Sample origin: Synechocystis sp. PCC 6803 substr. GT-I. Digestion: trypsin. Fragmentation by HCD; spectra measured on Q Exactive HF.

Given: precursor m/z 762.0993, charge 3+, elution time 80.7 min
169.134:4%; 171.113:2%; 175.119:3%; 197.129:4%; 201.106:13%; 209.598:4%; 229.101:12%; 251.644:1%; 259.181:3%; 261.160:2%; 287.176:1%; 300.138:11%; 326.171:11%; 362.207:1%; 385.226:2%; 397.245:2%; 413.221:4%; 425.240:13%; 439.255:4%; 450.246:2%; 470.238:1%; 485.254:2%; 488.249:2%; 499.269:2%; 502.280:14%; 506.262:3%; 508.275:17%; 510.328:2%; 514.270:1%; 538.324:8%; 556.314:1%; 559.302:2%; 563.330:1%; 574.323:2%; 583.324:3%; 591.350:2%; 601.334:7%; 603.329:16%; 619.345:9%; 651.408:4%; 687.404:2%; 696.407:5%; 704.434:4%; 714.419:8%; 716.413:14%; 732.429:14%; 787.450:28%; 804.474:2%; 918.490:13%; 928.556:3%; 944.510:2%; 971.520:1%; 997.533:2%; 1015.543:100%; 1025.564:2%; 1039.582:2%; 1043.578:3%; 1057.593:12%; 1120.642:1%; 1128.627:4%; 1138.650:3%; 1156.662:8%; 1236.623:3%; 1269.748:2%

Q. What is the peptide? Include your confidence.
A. LGSTFLLPVEVIPMALTPVMR
Match probability: 99%

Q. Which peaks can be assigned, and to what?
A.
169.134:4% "internal PV-CO"; 171.113:2% "b2"; 175.119:3% "y1"; 197.129:4% "internal PV"; 201.106:13% "internal PM-CO"; 209.598:4% "unassigned"; 229.101:12% "internal PM"; 251.644:1% "y4(2+)"; 259.181:3% "unassigned"; 261.160:2% "internal FL"; 287.176:1% "unassigned"; 300.138:11% "internal PMA"; 326.171:11% "internal PVE"; 362.207:1% "internal TFL"; 385.226:2% "y7-H2O(2+)"; 397.245:2% "unassigned"; 413.221:4% "internal IPMA"; 425.240:13% "internal PVEV"; 439.255:4% "internal LPVE"; 450.246:2% "unassigned"; 470.238:1% "unassigned"; 485.254:2% "y4-NH3"; 488.249:2% "b5-H2O"; 499.269:2% "y9-H2O(2+)"; 502.280:14% "y4"; 506.262:3% "b5"; 508.275:17% "y9(2+)"; 510.328:2% "unassigned"; 514.270:1% "internal PMALT"; 538.324:8% "internal PVEVI"; 556.314:1% "unassigned"; 559.302:2% "unassigned"; 563.330:1% "unassigned"; 574.323:2% "unassigned"; 583.324:3% "unassigned"; 591.350:2% "a6"; 601.334:7% "b6-H2O"; 603.329:16% "y5"; 619.345:9% "b6"; 651.408:4% "unassigned"; 687.404:2% "unassigned"; 696.407:5% "unassigned"; 704.434:4% "a7"; 714.419:8% "b7-H2O"; 716.413:14% "y6"; 732.429:14% "b7"; 787.450:28% "y7"; 804.474:2% "unassigned"; 918.490:13% "y8"; 928.556:3% "b9"; 944.510:2% "unassigned"; 971.520:1% "unassigned"; 997.533:2% "y9-H2O"; 1015.543:100% "y9"; 1025.564:2% "unassigned"; 1039.582:2% "b10-H2O"; 1043.578:3% "unassigned"; 1057.593:12% "b10"; 1120.642:1% "unassigned"; 1128.627:4% "y10"; 1138.650:3% "b11-H2O"; 1156.662:8% "b11"; 1236.623:3% "unassigned"; 1269.748:2% "b12"

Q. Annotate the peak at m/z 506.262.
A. m/z 506.262, ion b5, the first 5 residues (LGSTF), charge 1+.

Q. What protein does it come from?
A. Ribose-5-phosphate isomerase A (rpiA, Q55766), residues 134 to 154.

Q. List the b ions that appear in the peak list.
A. b2, b5, b6, b7, b9, b10, b11 and b12.

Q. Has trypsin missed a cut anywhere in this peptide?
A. No missed cleavages.